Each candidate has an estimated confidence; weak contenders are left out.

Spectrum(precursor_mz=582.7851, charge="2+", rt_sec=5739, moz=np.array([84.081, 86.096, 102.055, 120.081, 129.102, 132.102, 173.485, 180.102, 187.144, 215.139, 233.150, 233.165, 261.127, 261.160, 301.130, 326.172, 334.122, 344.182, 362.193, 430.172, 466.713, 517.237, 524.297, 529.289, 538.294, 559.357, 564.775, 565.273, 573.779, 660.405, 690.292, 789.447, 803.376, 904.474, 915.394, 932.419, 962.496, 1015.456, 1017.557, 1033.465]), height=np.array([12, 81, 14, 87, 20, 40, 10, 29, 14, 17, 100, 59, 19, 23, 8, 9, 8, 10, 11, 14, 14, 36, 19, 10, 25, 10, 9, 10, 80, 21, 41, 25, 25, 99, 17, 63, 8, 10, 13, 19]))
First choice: IM[Oxidation]WNELETL
Est. probability: 99%
Bonds covered: 5 of 8
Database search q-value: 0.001
Protein match: Integrator complex subunit 13 (INTS13, Q9NVM9)
Organism: Homo sapiens
Measured neutral mass: 1163.556 Da
Stretches of unproven order: I1-M2, W3-E5
What each peak is:
* 132.10 = y1
* 233.15 = y2
* 362.19 = y3
* 261.13 = b2
* 690.29 = b5
* 803.38 = b6
* 932.42 = b7
* 1033.47 = b8
* 215.14 = y2-H2O
* 344.18 = y3-H2O
* 915.39 = b7-NH3
* 1015.46 = b8-H2O
* 573.78 = prec-H2O²⁺
* 301.13 = int. WN
* 334.12 = int. M[Oxidation]W
* 430.17 = int. WNE
* 86.10 = L/I immonium
* 102.06 = E immonium
Further peaks fit a co-eluting peptide: FLDETLRSLA, charge 2, m/z 582.82; its peaks: b2 261.16, y5 559.36, y6 660.41, y7 789.45, y8 904.47, b8 962.50, y9 1017.56

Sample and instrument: The origin of the sample is Homo sapiens. The sample: run type: fraction series; strain: SK-N-MC expressing HLA-A*02:01; material: cells; health: Ewing sarcoma; treatment: interferon gamma; dose: 100 IU/mL; time: 24 h; extract: HLA class I peptides (bb7.2 immunoprecipitation); fraction: 4. The experiment did not involve protease digestion of the sample. MS2 spectra: HCD, acquired on Orbitrap Fusion.